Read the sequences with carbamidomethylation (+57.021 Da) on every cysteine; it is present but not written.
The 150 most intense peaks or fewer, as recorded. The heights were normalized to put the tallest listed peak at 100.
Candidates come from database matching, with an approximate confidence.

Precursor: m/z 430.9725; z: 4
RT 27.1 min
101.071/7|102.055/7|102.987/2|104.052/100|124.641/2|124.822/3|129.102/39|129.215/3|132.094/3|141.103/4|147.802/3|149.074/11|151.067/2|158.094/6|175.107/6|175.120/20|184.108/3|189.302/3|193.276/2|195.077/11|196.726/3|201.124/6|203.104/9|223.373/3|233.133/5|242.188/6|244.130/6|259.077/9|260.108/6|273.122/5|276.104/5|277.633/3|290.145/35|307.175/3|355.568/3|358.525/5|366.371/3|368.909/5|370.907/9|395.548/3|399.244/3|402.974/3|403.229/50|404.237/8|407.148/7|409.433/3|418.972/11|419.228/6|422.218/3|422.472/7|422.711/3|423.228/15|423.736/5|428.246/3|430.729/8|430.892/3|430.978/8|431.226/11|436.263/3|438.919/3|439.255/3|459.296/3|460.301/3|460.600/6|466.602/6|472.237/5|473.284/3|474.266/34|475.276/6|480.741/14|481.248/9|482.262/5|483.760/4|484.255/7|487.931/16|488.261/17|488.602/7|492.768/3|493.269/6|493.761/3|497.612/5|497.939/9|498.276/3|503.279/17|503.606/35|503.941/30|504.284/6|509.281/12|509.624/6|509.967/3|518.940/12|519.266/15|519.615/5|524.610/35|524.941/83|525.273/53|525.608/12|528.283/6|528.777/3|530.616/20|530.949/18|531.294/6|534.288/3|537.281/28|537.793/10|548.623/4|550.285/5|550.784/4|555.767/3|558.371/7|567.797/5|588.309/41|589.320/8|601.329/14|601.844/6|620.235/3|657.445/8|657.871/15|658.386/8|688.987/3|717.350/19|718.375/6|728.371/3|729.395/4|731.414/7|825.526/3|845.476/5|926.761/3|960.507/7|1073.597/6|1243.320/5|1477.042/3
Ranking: {"M[+15.9949]QMLKLDKENALDR": "55%", "MQM[+15.9949]LKLDKENALDR": "20%", "MQM[+15.9949]LKLDKENAIDR": "20%"}
Neutral mass: 1719.861 Da
Peak assignments, assuming the first: 101.07 = Imm-Q | 102.06 = Imm-E | 104.05 = Imm-M | 158.09 = y1-17 | 175.12 = y1 | 259.08 = b2-17 | 273.12 = y2-17 | 276.10 = b2 | 290.15 = y2 | 358.53 = y9^3 | 403.23 = y3 | 423.23 = y7^2 | 438.92 = y11^3 | 439.26 = y11^3 13C | 474.27 = y4 | 480.74 = y8^2 | 493.76 = b8-18^2 | 528.28 = y9-18^2 | 537.28 = y9^2 | 588.31 = y5 | 601.33 = y10^2 | 657.87 = y11^2 | 717.35 = y6

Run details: Organism of origin: Homo sapiens. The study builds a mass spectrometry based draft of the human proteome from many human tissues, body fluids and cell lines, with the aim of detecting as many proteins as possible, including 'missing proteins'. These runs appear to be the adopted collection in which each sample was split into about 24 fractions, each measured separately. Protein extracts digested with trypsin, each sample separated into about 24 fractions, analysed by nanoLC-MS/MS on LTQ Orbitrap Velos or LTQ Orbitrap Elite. The digest was prepared with trypsin. The fragments were produced by HCD.